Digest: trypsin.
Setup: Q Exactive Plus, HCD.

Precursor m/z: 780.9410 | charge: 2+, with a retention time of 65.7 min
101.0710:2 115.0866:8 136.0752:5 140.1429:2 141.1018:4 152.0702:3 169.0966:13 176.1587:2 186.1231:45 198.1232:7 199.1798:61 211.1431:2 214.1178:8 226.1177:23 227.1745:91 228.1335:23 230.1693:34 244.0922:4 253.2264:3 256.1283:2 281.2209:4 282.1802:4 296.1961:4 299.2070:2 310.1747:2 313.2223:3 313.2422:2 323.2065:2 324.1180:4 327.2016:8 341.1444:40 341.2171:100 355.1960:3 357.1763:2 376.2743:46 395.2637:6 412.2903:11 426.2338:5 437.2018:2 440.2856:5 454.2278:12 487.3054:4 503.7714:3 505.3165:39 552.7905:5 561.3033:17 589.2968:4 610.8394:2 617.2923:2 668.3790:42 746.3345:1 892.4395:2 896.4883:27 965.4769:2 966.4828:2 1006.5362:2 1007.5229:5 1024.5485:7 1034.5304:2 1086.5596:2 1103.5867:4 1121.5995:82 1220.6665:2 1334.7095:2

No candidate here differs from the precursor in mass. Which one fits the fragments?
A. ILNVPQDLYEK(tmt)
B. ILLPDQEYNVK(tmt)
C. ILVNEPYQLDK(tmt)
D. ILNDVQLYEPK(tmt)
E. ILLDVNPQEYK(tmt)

A, ILNVPQDLYEK(tmt). The matched b and y ions number 13 for A, 4 for B, 6 for C, 6 for D and 5 for E.

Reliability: 0.99
Ion assignments: 101.0710 Imm-Q, 136.0752 Imm-Y, 186.1231 int. NV-CO, 198.1232 int. PQ-CO, 199.1798 a2, 214.1178 int. NV, 226.1177 int. PQ, 227.1745 b2, 228.1335 int. LN, 230.1693 tag ion, 244.0922 int. QD, 313.2223 a3, 323.2065 b3-H2O, 327.2016 int. LNV, 341.1444 int. PQD, 341.2171 b3, 357.1763 int. QDL, 376.2743 y1, 412.2903 a4, 440.2856 b4, 454.2278 int. PQDL, 487.3054 y2-H2O, 503.7714 y6-H2O++, 505.3165 y2, 552.7905 y7-NH3++, 561.3033 y7++, 610.8394 y8++, 617.2923 int. PQDLY, 668.3790 y3, 746.3345 int. PQDLYE, 896.4883 y5, 1006.5362 y6-H2O, 1007.5229 y6-NH3, 1024.5485 y6, 1103.5867 y7-H2O, 1121.5995 y7, 1220.6665 y8, 1334.7095 y9